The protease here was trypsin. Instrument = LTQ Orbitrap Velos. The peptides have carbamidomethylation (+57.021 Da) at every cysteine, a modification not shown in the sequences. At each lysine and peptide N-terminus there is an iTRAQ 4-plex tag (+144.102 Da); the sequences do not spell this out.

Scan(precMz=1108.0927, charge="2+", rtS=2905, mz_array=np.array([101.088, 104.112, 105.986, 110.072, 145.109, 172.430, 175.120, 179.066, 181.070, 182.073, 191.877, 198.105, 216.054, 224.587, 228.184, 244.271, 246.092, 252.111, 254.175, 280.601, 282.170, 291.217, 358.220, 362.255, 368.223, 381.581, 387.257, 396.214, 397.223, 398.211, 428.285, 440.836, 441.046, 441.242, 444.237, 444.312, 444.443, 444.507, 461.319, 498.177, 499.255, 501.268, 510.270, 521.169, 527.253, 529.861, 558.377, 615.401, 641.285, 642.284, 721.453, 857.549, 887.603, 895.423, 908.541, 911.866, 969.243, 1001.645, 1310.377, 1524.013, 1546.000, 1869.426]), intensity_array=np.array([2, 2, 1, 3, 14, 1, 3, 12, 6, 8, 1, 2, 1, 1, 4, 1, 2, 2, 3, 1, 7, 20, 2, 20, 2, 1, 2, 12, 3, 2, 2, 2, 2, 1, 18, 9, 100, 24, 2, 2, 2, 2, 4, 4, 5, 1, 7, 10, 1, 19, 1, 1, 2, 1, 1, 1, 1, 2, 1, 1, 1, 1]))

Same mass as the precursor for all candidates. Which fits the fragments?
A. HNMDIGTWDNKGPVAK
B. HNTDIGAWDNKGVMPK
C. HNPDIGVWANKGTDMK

Candidate A.

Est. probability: 99%
Interpreted peaks: [(110.072, "imm. H"), (145.109, "whole tag"), (254.175, "a1"), (282.170, "b1"), (291.217, "y1"), (362.255, "y2"), (368.223, "a2"), (396.214, "b2"), (397.223, "b2 13C"), (461.319, "y3"), (499.255, "a3"), (527.253, "b3"), (558.377, "y4"), (615.401, "y5"), (642.284, "b4"), (887.603, "y6"), (895.423, "b7-H2O"), (1001.645, "y7")]